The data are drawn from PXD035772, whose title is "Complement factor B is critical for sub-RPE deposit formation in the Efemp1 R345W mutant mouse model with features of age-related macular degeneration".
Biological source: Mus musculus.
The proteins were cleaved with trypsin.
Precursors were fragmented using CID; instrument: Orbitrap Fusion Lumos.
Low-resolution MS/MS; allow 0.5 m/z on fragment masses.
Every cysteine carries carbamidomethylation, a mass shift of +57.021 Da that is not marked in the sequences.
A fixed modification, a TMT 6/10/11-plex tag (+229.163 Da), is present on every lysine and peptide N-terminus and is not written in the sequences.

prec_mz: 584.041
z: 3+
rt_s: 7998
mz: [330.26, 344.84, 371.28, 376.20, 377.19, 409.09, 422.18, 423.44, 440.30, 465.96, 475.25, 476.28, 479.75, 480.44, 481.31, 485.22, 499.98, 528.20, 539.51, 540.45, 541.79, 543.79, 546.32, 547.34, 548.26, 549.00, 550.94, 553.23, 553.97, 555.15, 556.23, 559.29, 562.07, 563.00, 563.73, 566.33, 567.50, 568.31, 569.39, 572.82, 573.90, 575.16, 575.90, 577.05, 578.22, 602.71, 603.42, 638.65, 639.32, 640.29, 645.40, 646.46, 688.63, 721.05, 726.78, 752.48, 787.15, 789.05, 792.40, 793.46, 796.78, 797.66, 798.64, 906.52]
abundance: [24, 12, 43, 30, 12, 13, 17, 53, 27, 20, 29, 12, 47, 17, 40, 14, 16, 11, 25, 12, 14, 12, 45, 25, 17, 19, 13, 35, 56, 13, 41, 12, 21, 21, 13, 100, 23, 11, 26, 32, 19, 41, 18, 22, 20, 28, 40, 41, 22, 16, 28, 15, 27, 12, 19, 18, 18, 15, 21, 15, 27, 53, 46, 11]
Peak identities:
ion	m/z
y(1)+	376.20
b(3)++	423.44
y(2)+	475.25
y(2)+ iso1	476.28
b(4)++	479.75
y(3)+	546.32
b(5)++	553.23
a(1)+	559.29
b(7)++	638.65
y(4)+	645.40
y(4)+ iso1	646.46
y(5)+	792.40
Call: KEEIFVAVK
Reliability: 99%
Mods: only the fixed ones
Elemental formula: C74[13C]12H143N14[15N]3O20
Calculated monoisotopic mass: 1749.1009 Da
Share of listed intensity explained: 23%
Cleavages seen: 6 of 8
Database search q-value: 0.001
Protein: Beta-1,3-glucosyltransferase (B3glct, Q8BHT6)
Residues: 257-265
Organism: Mus musculus
Measured neutral mass: 1749.101 Da